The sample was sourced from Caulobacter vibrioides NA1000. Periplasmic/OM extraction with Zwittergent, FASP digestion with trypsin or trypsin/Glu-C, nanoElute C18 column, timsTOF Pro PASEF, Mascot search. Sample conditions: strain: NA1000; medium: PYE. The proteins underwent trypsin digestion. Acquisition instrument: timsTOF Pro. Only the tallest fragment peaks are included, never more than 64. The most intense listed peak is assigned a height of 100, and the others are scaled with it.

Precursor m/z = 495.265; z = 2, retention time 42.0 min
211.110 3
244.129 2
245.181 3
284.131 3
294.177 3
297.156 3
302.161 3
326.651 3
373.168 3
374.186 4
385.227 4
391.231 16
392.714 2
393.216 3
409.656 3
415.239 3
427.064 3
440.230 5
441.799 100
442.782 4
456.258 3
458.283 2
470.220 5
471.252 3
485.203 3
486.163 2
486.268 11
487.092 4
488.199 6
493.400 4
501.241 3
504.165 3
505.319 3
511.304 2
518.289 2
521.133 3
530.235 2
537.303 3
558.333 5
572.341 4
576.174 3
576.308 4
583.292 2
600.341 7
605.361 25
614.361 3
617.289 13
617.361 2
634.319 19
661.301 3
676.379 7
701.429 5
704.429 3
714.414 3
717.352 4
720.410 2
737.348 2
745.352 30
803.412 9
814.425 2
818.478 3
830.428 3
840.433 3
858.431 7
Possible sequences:
1. KDEPFQIL (98%)
Formula: C46H72N10O14
Monoisotopic mass: 988.5229 Da
Share of listed intensity explained: 22%
Specificity: one end was not made by the enzyme
Annotation: {"244.129": "b2", "245.181": "y2", "373.168": "b3", "470.220": "b4", "486.268": "precursor-H2O++", "600.341": "y5-NH3", "617.289": "b5", "617.361": "y5", "717.352": "a6", "745.352": "b6", "840.433": "b7-H2O", "858.431": "b7"}